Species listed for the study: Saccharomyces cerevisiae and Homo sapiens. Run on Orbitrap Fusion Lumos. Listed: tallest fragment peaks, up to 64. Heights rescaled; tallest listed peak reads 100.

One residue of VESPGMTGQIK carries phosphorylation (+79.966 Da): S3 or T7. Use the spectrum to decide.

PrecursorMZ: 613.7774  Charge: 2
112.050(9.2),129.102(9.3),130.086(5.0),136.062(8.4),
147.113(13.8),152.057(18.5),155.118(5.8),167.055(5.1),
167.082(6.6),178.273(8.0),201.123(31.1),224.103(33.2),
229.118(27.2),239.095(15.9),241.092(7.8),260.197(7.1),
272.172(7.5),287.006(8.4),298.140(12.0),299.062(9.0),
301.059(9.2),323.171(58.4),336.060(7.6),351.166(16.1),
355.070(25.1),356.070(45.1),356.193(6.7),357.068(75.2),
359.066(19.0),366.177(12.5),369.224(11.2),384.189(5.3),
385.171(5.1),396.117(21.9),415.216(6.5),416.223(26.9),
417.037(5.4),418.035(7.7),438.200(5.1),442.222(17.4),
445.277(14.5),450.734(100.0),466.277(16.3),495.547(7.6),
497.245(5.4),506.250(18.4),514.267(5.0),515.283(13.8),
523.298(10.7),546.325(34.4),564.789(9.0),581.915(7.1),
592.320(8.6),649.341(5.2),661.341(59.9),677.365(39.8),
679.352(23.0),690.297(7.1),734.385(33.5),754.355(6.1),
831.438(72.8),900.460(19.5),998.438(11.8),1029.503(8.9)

y5 at 546.325, y6 at 677.365 and y8 at 831.438 can be explained by S3 but not by T7. S3 is the modified position, so the peptide reads VES(ph)PGMTGQIK.

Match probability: 99%
Fragment annotation:
m/z 450.734: y9-H3PO4 2+
m/z 831.438: y8
m/z 677.365: y6
m/z 546.325: y5
m/z 734.385: y7
m/z 201.123: a2
m/z 229.118: b2
m/z 416.223: y8 2+
m/z 396.117: b3
m/z 900.460: y9-H3PO4
m/z 445.277: y4
m/z 147.113: y1
m/z 298.140: b3-H3PO4
m/z 998.438: y9
m/z 129.102: y1-H2O
m/z 564.789: p-H3PO4 2+
m/z 1029.503: y10-H3PO4
m/z 260.197: y2
m/z 130.086: y1-NH3